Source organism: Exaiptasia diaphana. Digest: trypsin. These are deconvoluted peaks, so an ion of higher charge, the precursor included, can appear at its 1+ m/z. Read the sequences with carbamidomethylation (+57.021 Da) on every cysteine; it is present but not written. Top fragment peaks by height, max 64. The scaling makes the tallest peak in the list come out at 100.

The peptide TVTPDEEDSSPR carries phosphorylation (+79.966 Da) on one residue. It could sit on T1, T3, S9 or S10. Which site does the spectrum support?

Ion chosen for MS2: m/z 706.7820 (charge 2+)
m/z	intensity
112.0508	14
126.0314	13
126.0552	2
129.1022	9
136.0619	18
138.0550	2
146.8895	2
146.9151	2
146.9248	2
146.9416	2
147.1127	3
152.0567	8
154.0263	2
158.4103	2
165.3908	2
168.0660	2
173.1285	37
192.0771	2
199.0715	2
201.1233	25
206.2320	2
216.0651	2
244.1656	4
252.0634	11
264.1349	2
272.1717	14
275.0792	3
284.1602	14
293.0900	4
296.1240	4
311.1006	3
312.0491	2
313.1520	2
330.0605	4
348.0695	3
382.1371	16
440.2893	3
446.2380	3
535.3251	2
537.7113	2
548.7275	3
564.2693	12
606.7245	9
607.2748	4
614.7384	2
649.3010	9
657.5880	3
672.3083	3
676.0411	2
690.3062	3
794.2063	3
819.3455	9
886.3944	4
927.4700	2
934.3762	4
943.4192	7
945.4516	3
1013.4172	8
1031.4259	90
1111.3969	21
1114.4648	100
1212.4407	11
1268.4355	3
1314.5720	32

Judged by b2 at 201.1233, y10²⁺ at 606.7245 and y10 at 1212.4407, the fit is to T3 and not to T1. With the modification on T3 there is a fit to b3 at 382.1371, y7 at 819.3455 and y9 at 1031.4259; with it on S9 there is not. The ion evidence from b3 at 382.1371, y7 at 819.3455 and y9 at 1031.4259 matches a modified T3 and not a modification on S10. It sits on T3: TVT[+79.9663]PDEEDSSPR.

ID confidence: 99%
Marked peaks:
mz,ion
272.1717,y2
446.2380,y4
690.3062,y6
819.3455,y7
934.3762,y8
1031.4259,y9
1212.4407,y10
606.7245,y10²⁺
201.1233,b2
382.1371,b3
1013.4172,y9-H2O
1114.4648,y10-H3PO4
607.2748,y11-H3PO4²⁺
284.1602,b3-H3PO4
173.1285,a2